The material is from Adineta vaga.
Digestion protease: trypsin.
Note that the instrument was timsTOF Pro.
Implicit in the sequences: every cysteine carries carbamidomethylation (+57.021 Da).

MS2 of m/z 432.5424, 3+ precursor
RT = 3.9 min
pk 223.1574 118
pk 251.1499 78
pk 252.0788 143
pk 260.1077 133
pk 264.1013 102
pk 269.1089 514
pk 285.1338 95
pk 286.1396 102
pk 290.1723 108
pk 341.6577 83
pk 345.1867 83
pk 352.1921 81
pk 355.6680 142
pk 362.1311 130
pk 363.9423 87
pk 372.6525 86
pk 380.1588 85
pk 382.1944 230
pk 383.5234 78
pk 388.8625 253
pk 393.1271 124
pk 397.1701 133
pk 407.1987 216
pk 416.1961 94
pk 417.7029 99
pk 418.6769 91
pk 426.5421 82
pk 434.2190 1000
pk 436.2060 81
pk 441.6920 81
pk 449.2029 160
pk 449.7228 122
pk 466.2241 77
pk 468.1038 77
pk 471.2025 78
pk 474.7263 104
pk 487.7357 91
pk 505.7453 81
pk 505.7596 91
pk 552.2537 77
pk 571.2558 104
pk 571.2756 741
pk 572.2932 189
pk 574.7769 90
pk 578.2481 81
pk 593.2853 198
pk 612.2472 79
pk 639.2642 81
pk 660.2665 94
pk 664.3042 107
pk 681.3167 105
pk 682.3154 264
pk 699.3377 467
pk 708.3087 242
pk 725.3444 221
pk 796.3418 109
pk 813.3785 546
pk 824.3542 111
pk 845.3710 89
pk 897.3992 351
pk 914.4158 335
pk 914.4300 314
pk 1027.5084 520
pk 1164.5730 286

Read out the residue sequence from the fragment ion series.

Given a precursor m/z of 432.5424 and a charge of 3+, the neutral mass equals 1294.605 Da.

y ions in order from the C-terminus, measured from water plus a proton (19.018):
y? 434.2190: +415.2012 = a gap of unknown composition
y? 571.2756: +137.0566 = H
y? 699.3377: +128.0621 = Q
y? 813.3785: +114.0408 = N
y? 914.4300: +101.0515 = T
y? 1027.5084: +113.0784 = L/I
y? 1164.5730: +137.0646 = H
Last y ion to whole peptide (MH+): 131.04 = M

Reading from the N-terminal end, the b series starts at a proton (1.007):
b2 269.1089: +268.1016 = perhaps H + M (order unknown)
b3 382.1944: +113.0855 = L/I
b? 725.3444: +343.1500 = a gap of unknown composition

Putting the steps together: MHLTNQH<415.2012>. This is not a full sequence. Each L may be isoleucine.

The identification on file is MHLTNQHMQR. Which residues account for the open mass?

415.2012: MQR, 415.200 by calculation
Whole peptide: calculated 1294.602 Da, measured 1294.605.

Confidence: 99%
Ions assigned:
223.1574 HL-CO internal
251.1499 HL internal
260.1077 MQ internal
269.1089 b2
286.1396 y4^2+
341.6577 y5-NH3^2+
382.1944 b3
388.8625 y9^3+
407.1987 y6^2+
426.5421 parent-H2O^3+
434.2190 y3
449.2029 y7-NH3^2+
505.7453 y8-NH3^2+
552.2537 b9-H2O^2+
571.2756 y4
682.3154 y5-NH3
699.3377 y5
708.3087 b6-NH3
725.3444 b6
796.3418 y6-NH3
813.3785 y6
845.3710 b7-NH3
897.3992 y7-NH3
914.4300 y7
1027.5084 y8
1164.5730 y9